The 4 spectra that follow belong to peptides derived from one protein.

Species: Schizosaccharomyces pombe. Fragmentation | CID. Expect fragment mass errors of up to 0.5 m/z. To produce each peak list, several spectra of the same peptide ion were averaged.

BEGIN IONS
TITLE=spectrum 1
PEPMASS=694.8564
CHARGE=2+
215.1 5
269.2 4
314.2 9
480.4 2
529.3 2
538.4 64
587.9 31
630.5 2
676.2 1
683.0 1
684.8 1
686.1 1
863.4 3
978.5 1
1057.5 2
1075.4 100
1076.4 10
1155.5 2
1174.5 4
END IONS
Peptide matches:
  TLVPDGNPDFVSK: 0.99
Fragment ions:
  215.1 b2
  314.2 b3
  529.3 y10-H2O²⁺
  538.4 y10²⁺
  587.9 y11²⁺
  863.4 y8
  1057.5 y10-H2O
  1075.4 y10
  1076.4 y10 13C
  1155.5 b11
  1174.5 y11

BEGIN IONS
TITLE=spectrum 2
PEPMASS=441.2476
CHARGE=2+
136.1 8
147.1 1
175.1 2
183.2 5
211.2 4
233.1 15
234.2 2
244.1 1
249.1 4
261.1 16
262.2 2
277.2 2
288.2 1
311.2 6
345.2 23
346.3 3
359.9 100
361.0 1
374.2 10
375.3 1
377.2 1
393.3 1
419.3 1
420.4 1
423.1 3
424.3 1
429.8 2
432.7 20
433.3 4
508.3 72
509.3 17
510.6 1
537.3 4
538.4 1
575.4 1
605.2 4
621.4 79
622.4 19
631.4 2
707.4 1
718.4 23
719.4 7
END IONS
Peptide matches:
  YPIYGLR: 0.99
Fragment ions:
  233.1 a2
  261.1 b2
  288.2 y2
  311.2 y5²⁺
  345.2 y3
  359.9 y6²⁺
  374.2 b3
  375.3 b3 13C
  508.3 y4
  509.3 y4 13C
  537.3 b4
  538.4 b4 13C
  621.4 y5
  622.4 y5 13C
  707.4 b6
  718.4 y6
  719.4 y6 13C

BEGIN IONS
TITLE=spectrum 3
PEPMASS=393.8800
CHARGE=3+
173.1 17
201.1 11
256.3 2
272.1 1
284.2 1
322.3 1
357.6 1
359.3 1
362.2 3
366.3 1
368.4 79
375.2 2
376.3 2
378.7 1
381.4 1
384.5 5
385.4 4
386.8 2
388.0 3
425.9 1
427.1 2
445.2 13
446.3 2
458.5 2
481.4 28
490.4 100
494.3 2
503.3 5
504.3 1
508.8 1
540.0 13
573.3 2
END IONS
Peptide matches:
  TVEDLKEFAK: 0.99
Fragment ions:
  173.1 a2
  201.1 b2
  368.4 y6²⁺
  388.0 prec-H2O³⁺
  445.2 b4
  446.3 b4 13C
  481.4 y8-H2O²⁺
  490.4 y8²⁺
  540.0 y9²⁺

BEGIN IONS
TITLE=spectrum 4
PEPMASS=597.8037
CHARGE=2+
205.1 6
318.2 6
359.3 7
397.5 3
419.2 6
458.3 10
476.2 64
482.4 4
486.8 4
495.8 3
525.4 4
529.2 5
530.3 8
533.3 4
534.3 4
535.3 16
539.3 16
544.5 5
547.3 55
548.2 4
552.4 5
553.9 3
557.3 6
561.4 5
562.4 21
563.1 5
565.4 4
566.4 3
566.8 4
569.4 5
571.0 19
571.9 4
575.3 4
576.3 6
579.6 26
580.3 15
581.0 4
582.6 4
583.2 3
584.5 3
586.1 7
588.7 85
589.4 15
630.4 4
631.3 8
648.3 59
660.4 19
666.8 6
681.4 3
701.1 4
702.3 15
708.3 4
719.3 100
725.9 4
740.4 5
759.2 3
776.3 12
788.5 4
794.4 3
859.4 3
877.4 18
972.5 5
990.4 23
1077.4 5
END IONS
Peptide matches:
  YNEQLAGTLSV: 0.99
Fragment ions:
  205.1 y2
  318.2 y3
  419.2 y4
  458.3 y5-H2O
  476.2 y5
  529.2 y6-H2O
  535.3 b4
  547.3 y6
  548.2 y6 13C
  588.7 prec-H2O²⁺
  631.3 b5-NH3
  648.3 b5
  660.4 y7
  702.3 b6-NH3
  719.3 b6
  776.3 b7
  788.5 y8
  859.4 b8-H2O
  877.4 b8
  972.5 b9-H2O
  990.4 b9

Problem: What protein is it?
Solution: Pyridoxal reductase (plr1, O14295).

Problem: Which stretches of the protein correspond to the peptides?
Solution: TLVPDGNPDFVSK (90-102), TVEDLKEFAK (216-225), YPIYGLR (316-322), YNEQLAGTLSV (323-333).

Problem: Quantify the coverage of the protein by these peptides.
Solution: The peptides include 41 of the 333 residues of the protein (12%).